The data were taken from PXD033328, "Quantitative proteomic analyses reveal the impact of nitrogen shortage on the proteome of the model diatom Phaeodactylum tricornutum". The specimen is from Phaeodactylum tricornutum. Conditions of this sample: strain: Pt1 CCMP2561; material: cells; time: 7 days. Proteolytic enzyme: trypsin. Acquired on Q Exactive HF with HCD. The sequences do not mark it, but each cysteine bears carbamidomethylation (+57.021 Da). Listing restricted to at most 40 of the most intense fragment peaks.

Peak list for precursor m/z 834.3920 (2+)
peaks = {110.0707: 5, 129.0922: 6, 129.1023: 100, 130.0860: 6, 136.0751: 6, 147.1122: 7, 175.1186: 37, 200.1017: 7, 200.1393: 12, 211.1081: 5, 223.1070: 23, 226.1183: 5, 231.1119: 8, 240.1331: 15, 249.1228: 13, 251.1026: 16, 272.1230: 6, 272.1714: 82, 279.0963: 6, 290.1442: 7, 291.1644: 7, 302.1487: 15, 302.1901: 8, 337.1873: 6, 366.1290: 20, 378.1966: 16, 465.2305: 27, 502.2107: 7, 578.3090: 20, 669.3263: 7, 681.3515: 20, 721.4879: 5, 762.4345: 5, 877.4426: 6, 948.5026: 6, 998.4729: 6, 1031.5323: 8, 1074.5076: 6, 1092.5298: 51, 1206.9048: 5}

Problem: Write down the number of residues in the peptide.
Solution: A total of 16 residues.

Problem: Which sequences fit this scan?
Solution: AKDEEM[+15.9949]ADAILSSGSK
Match confidence: very strong

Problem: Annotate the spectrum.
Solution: 129.10 = y1-H2O | 465.23 = y5 | 578.31 = y6 | 378.20 = y4 | 200.14 = b2 | 1031.53 = y11-CH4SO | 147.11 = y1 | 291.16 = y3 | 130.09 = y1-NH3 | 948.50 = y10 | 762.43 = y8

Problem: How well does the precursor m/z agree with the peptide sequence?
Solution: The calculated m/z comes out at 834.3933, for an error of -1.5 ppm.

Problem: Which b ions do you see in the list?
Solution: b2.

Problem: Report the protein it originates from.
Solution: Cell division cycle protein 48 (hCdc48, B5Y3R0), residues 2 to 17.

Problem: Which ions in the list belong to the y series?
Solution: y1, y3, y4, y5, y6, y8 and y10.